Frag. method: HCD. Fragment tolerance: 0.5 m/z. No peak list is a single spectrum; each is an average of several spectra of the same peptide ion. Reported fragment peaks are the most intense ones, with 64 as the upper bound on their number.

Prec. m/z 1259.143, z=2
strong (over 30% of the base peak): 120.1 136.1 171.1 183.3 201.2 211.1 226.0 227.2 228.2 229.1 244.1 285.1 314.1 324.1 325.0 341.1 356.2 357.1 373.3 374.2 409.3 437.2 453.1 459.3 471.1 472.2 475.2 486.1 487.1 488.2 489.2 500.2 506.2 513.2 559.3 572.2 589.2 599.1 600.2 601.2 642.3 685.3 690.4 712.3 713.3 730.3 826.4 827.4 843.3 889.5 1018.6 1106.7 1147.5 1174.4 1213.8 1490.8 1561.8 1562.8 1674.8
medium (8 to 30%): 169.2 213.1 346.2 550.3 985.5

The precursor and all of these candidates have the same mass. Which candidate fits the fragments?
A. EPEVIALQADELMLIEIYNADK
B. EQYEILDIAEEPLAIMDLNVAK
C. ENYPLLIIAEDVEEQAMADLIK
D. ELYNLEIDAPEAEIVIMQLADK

C, which is ENYPLLIIAEDVEEQAMADLIK. Matching b and y ions: 2 for A, 1 for B, 13 for C and 0 for D.

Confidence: very high
Ions assigned:
* 136.1 = Y immonium
* 226.0 = b2-H2O
* 244.1 = b2
* 373.3 = y3
* 487.1 = b4-NH3
* 559.3 = y5
* 589.2 = a5
* 600.2 = b5-NH3
* 690.4 = y6
* 730.3 = b6
* 826.4 = b7-NH3
* 843.3 = b7
* 889.5 = y8
* 1018.6 = y9
* 1147.5 = y10
* 1490.8 = y13
* 1561.8 = y14
* 1562.8 = y14 isotope
* 1674.8 = y15